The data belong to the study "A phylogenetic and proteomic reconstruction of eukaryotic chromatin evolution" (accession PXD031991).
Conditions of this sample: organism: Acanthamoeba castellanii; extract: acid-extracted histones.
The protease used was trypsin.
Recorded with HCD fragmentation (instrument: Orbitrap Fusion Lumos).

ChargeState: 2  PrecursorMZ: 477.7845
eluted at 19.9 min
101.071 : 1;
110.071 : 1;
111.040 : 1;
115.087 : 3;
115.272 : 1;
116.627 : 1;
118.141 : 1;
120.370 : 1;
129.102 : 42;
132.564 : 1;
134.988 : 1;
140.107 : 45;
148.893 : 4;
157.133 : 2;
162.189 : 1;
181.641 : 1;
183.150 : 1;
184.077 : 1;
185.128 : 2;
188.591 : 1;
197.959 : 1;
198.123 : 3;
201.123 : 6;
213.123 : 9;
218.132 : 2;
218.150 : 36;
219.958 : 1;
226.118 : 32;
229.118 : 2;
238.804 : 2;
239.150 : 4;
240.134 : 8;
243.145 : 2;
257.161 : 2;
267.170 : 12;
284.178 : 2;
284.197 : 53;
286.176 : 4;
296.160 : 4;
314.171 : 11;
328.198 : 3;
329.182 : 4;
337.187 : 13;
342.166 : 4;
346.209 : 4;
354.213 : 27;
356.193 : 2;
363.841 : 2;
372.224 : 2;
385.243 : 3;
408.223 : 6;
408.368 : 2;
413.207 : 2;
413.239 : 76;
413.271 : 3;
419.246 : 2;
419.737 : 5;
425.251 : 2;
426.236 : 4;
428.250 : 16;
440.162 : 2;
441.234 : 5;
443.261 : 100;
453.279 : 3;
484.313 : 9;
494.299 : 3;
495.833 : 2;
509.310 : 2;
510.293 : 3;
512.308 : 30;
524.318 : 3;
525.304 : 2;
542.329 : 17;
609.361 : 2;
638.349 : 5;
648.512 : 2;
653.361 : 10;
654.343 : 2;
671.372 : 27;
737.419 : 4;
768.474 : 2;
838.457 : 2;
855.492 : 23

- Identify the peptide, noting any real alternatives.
  VK[Propionyl]EVPQKA
How sure: probable, 90%

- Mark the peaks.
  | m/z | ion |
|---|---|
| 218.150 | y2+ |
| 346.209 | y3+ |
| 443.261 | y4+ |
| 542.329 | y5+ |
| 671.372 | y6+ |
| 855.492 | y7+ |
| 428.250 | y7++ |
| 284.197 | b2+ |
| 413.239 | b3+ |
| 512.308 | b4+ |
| 609.361 | b5+ |
| 737.419 | b6+ |
| 201.123 | y2-NH3+ |
| 328.198 | y3-H2O+ |
| 329.182 | y3-NH3+ |
| 425.251 | y4-H2O+ |
| 426.236 | y4-NH3+ |
| 525.304 | y5-NH3+ |
| 653.361 | y6-H2O+ |
| 654.343 | y6-NH3+ |
| 419.246 | y7-H2O++ |
| 419.737 | y7-NH3++ |
| 267.170 | b2-NH3+ |
| 494.299 | b4-H2O+ |
| 385.243 | a3+ |
| 484.313 | a4+ |
| 198.123 | int(PQ-CO) |
| 226.118 | int(PQ) |
| 229.118 | int(EV) |
| 257.161 | int(QK) |
| 286.176 | int(K[Propionyl]E-CO) |
| 296.160 | int(K[Propionyl]E-H2O) |
| 314.171 | int(K[Propionyl]E) |
| 354.213 | int(PQK) |
| 453.279 | int(VPQK) |
| 510.293 | int(K[Propionyl]EVP) |
| 101.071 | imm. Q |

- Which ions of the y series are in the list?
  y2, y3, y4, y5, y6 and y7.

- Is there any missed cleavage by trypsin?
  Yes, 1: after K7.

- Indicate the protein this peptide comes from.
  Large ribosomal subunit protein uL2 (rpl2p, A0A060HNR3, Nitrososphaera viennensis), residues 239 to 246.